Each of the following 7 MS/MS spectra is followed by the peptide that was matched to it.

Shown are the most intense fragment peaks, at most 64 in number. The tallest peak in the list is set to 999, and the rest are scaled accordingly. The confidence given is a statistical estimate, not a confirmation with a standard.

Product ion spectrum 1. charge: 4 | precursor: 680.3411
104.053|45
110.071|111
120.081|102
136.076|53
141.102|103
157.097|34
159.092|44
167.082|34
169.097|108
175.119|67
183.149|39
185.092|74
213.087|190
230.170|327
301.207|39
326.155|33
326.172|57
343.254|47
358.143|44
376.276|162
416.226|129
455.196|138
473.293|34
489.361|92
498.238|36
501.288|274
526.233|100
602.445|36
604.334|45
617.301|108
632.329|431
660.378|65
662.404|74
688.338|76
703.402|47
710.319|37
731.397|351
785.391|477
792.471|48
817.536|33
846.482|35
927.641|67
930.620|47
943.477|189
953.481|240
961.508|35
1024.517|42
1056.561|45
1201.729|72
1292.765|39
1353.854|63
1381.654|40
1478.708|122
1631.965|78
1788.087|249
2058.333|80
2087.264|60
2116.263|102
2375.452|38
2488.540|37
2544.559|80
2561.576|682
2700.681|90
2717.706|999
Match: (+229.16)-AAEMVPDLPSPPMEAPAPASNPSGR [0.99]
Modified residues: a TMT 6/10/11-plex tag on the N-terminus; Calculated monoisotopic mass: 2717.3356 Da; Explained intensity: 44%; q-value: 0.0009; Observed mass: 2717.335 Da
Annotation: 175.119 = y1, 416.226 = y4, 617.301 = y6, 688.338 = y7, 785.391 = y8, 953.481 = y10, 1024.517 = y11, 1381.654 = y14, 1478.708 = y15, 301.207 = b1, 501.288 = b3, 632.329 = b4, 731.397 = b5, 943.477 = b7, 1056.561 = b8, 473.293 = a3, 604.334 = a4, 703.402 = a5, 326.155 = internal-PPM, 326.172 = internal-PDL, 358.143 = internal-PME, 455.196 = internal-PPME, 526.233 = internal-PPMEA, 104.053 = imm. M, 230.170 = whole tag

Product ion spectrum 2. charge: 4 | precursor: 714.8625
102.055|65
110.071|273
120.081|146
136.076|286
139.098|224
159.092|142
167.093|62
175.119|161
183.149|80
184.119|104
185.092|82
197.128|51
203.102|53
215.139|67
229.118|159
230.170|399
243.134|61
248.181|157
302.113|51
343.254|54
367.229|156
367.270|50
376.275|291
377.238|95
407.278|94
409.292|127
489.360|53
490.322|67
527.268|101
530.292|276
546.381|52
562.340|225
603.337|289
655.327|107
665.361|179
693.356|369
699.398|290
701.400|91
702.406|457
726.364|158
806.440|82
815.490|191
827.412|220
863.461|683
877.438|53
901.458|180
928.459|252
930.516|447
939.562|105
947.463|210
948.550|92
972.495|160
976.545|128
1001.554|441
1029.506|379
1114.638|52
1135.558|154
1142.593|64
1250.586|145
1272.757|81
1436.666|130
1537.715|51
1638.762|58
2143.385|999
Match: (+229.16)-HYYIGIIETTWDYASDHGEK(+229.16) [0.99]
Modified residues: a TMT 6/10/11-plex tag on the N-terminus and a TMT 6/10/11-plex tag on K20; Calculated monoisotopic mass: 2855.4172 Da; Explained intensity: 43%; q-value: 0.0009; Observed mass: 2855.421 Da
Annotation: 376.275 = y1, 562.340 = y3, 699.398 = y4, 901.458 = y6, 972.495 = y7, 1135.558 = y8, 1250.586 = y9, 1436.666 = y10, 1537.715 = y11, 1638.762 = y12, 367.229 = b1, 184.119 = b1++, 530.292 = b2, 693.356 = b3, 806.440 = b4, 863.461 = b5, 976.545 = b6, 665.361 = a3, 948.550 = a6, 102.055 = imm. E, 110.071 = imm. H, 136.076 = imm. Y, 159.092 = imm. W, 230.170 = whole tag

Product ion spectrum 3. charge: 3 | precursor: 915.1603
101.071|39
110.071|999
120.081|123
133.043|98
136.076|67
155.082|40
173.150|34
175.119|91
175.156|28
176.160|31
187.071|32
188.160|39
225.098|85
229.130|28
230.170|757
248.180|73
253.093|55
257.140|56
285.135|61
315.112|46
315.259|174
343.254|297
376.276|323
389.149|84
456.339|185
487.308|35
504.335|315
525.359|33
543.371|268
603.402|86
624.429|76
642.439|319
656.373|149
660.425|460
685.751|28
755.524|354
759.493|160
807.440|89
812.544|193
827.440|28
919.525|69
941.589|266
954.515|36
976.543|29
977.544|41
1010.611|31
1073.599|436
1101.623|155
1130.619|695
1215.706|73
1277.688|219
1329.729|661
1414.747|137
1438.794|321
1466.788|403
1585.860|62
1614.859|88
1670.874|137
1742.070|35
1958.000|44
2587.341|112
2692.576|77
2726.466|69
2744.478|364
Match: (+229.16)-ILSVLGEC(+57.02)LDHFGPGC(+57.02)VGVQK(+229.16) [0.99]
Modified residues: a TMT 6/10/11-plex tag on the N-terminus, carbamidomethylation on C8, carbamidomethylation on C16 and a TMT 6/10/11-plex tag on K21; Calculated monoisotopic mass: 2742.4603 Da; Explained intensity: 85%; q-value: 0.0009; Observed mass: 2742.459 Da
Annotation: 376.276 = y1, 504.335 = y2, 603.402 = y3, 660.425 = y4, 759.493 = y5, 919.525 = y6, 976.543 = y7, 1073.599 = y8, 1130.619 = y9, 1277.688 = y10, 1414.747 = y11, 343.254 = b1, 456.339 = b2, 543.371 = b3, 642.439 = b4, 755.524 = b5, 812.544 = b6, 941.589 = b7, 1101.623 = b8, 1329.729 = b10, 1466.788 = b11, 807.440 = b12++, 1670.874 = b13, 487.308 = y2-NH3, 525.359 = b3-H2O, 624.429 = b4-H2O, 315.259 = a1, 1438.794 = a11, 155.082 = internal-GP, 187.071 = internal-GE, 225.098 = internal-DH-CO, 253.093 = internal-DH, 257.140 = internal-HF-CO, 285.135 = internal-HF, 315.112 = internal-PGC(+57.02), 389.149 = internal-C(+57.02)LD, 101.071 = imm. Q, 110.071 = imm. H, 120.081 = imm. F, 133.043 = imm. C(cam), 230.170 = whole tag

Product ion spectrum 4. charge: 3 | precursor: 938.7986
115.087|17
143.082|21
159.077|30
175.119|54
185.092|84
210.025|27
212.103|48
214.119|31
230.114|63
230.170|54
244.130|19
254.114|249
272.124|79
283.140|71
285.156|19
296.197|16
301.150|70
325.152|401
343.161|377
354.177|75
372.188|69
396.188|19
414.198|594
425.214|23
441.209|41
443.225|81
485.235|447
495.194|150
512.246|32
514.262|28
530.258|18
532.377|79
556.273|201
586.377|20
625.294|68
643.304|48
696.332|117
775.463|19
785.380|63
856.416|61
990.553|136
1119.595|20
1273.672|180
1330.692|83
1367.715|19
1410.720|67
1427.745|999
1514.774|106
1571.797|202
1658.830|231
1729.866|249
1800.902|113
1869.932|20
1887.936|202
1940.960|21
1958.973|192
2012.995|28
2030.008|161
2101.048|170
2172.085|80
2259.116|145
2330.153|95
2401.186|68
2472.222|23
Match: (+42.01)-AASAAAASAAAASAASGSPGPGEGSAGGEK(+229.16)R [0.99]
Modified residues: acetylation on the N-terminus and a TMT 6/10/11-plex tag on K30; Calculated monoisotopic mass: 2813.3743 Da; Explained intensity: 91%; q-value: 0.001; Observed mass: 2813.374 Da
Annotation: 175.119 = y1, 532.377 = y2, 775.463 = y5, 990.553 = y8, 1119.595 = y9, 1273.672 = y11, 1330.692 = y12, 1427.745 = y13, 1514.774 = y14, 1571.797 = y15, 1658.830 = y16, 1729.866 = y17, 1800.902 = y18, 1887.936 = y19, 1958.973 = y20, 2030.008 = y21, 2101.048 = y22, 2172.085 = y23, 2259.116 = y24, 2330.153 = y25, 2401.186 = y26, 2472.222 = y27, 185.092 = b2, 272.124 = b3, 343.161 = b4, 414.198 = b5, 485.235 = b6, 556.273 = b7, 643.304 = b8, 785.380 = b10, 856.416 = b11, 1410.720 = y13-NH3, 1869.932 = y19-H2O, 1940.960 = y20-H2O, 2012.995 = y21-NH3, 254.114 = b3-H2O, 325.152 = b4-H2O, 396.188 = b5-H2O, 625.294 = b8-H2O, 696.332 = b9-H2O, 244.130 = a3, 115.087 = internal-AA-CO, 143.082 = internal-AA, 159.077 = internal-AS, 212.103 = internal-GPG, 214.119 = internal-AAA, 230.114 = internal-ASA, 285.156 = internal-AAAA, 301.150 = internal-ASAA, 230.170 = whole tag

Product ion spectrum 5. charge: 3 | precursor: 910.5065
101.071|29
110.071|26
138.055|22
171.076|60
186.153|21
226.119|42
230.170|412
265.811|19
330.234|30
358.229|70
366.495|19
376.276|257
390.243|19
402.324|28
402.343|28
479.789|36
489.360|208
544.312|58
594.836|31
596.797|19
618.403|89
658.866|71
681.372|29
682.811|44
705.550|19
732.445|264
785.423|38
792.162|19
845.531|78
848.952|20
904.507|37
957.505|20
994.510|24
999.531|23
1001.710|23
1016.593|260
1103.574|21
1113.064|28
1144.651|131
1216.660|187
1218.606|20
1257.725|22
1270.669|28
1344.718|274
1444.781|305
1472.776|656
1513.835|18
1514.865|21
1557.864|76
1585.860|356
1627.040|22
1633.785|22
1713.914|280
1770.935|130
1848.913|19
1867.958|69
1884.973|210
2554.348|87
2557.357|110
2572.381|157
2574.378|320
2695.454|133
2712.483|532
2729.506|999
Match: (+229.16)-QNEK(+229.16)EEQQLQGNINELK(+229.16) [0.99]
Modified residues: a TMT 6/10/11-plex tag on the N-terminus, a TMT 6/10/11-plex tag on K4 and a TMT 6/10/11-plex tag on K17; Calculated monoisotopic mass: 2728.4964 Da; Explained intensity: 72%; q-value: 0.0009; Observed mass: 2728.498 Da
Annotation: 376.276 = y1, 489.360 = y2, 618.403 = y3, 732.445 = y4, 845.531 = y5, 1016.593 = y7, 1144.651 = y8, 1257.725 = y9, 358.229 = b1, 479.789 = b4++, 544.312 = b5++, 1216.660 = b6, 1344.718 = b7, 1472.776 = b8, 1585.860 = b9, 1713.914 = b10, 1770.935 = b11, 1884.973 = b12, 999.531 = b13++, 848.952 = b10-NH3++, 1867.958 = b12-NH3, 330.234 = a1, 1444.781 = a8, 1557.864 = a9, 904.507 = precursor-H2O+++, 2729.506 = precursor, 101.071 = imm. Q, 230.170 = whole tag

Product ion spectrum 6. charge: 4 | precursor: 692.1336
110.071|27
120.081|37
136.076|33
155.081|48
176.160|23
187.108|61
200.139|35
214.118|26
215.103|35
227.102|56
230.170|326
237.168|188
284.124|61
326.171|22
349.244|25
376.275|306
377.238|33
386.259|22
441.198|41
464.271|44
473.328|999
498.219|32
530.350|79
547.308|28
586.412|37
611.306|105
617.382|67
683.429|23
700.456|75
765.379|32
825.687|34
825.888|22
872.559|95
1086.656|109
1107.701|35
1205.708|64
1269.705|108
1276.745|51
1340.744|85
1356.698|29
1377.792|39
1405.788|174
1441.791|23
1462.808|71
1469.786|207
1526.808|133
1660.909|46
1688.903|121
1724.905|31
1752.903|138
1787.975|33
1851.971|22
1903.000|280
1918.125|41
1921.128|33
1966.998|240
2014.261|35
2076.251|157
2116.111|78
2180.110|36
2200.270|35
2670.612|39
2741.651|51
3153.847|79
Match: (+229.16)-FSM(+15.99)PGFK(+229.16)AEGPEVDVNLPK(+229.16) [0.99]
Modified residues: a TMT 6/10/11-plex tag on the N-terminus, oxidation on M3, a TMT 6/10/11-plex tag on K7 and a TMT 6/10/11-plex tag on K19; Calculated monoisotopic mass: 2764.5078 Da; Explained intensity: 79%; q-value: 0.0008; Observed mass: 2764.505 Da
Annotation: 376.275 = y1, 473.328 = y2, 237.168 = y2++, 586.412 = y3, 700.456 = y4, 377.238 = b1, 464.271 = b2, 611.306 = b3, 765.379 = b5, 1269.705 = b7, 1340.744 = b8, 1469.786 = b9, 1526.808 = b10, 1752.903 = b12, 1851.971 = b13, 1966.998 = b14, 2180.110 = b16, 683.429 = y4-NH3, 547.308 = b3-CH4SO, 1205.708 = b7-CH4SO, 1276.745 = b8-CH4SO, 1405.788 = b9-CH4SO, 1462.808 = b10-CH4SO, 1688.903 = b12-CH4SO, 1787.975 = b13-CH4SO, 1903.000 = b14-CH4SO, 2116.111 = b16-CH4SO, 349.244 = a1, 1441.791 = a9, 1724.905 = a12, 155.081 = internal-PG, 187.108 = internal-VD-CO, 214.118 = internal-VN, 215.103 = internal-VD, 227.102 = internal-PE, 284.124 = internal-EGP, 326.171 = internal-PEV, 441.198 = internal-PEVD, 120.081 = imm. F, 230.170 = whole tag

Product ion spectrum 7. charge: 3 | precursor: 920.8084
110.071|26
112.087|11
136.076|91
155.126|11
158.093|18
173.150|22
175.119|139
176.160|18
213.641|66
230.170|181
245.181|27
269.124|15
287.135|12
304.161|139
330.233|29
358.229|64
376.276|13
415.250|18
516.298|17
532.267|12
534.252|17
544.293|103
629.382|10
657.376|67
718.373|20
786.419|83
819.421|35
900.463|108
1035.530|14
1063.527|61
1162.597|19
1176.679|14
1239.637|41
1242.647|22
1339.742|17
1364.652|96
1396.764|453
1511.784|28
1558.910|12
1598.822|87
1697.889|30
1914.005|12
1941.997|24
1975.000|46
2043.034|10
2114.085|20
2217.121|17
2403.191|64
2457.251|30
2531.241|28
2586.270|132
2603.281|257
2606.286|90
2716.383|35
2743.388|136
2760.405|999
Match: (+229.16)-QGELENYVSDGYK(+229.16)TALTEER [0.99]
Modified residues: a TMT 6/10/11-plex tag on the N-terminus and a TMT 6/10/11-plex tag on K13; Calculated monoisotopic mass: 2759.4019 Da; Explained intensity: 77%; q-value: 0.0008; Observed mass: 2759.403 Da
Annotation: 175.119 = y1, 304.161 = y2, 534.252 = y4, 718.373 = y6, 819.421 = y7, 1176.679 = y8, 1339.742 = y9, 1396.764 = y10, 1511.784 = y11, 1598.822 = y12, 1697.889 = y13, 1975.000 = y15, 2217.121 = y17, 2403.191 = y19, 358.229 = b1, 415.250 = b2, 544.293 = b3, 657.376 = b4, 786.419 = b5, 900.463 = b6, 1063.527 = b7, 1162.597 = b8, 1364.652 = b10, 1941.997 = b13, 2043.034 = b14, 2114.085 = b15, 2457.251 = b18, 158.093 = y1-NH3, 287.135 = y2-NH3, 330.233 = a1, 516.298 = a3, 629.382 = a4, 1035.530 = a7, 1914.005 = a13, 2760.405 = precursor, 112.087 = imm. R-NH3, 136.076 = imm. Y, 230.170 = whole tag

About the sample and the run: Organism of origin: Homo sapiens. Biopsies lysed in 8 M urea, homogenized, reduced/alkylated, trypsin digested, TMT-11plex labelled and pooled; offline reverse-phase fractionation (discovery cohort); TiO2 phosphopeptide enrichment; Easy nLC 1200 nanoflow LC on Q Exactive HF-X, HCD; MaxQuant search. Proteins were subjected to digestion with trypsin. Acquired on Q Exactive HF-X. Fragment m/z values are singly charged equivalents where a charge could be assigned, and as recorded otherwise.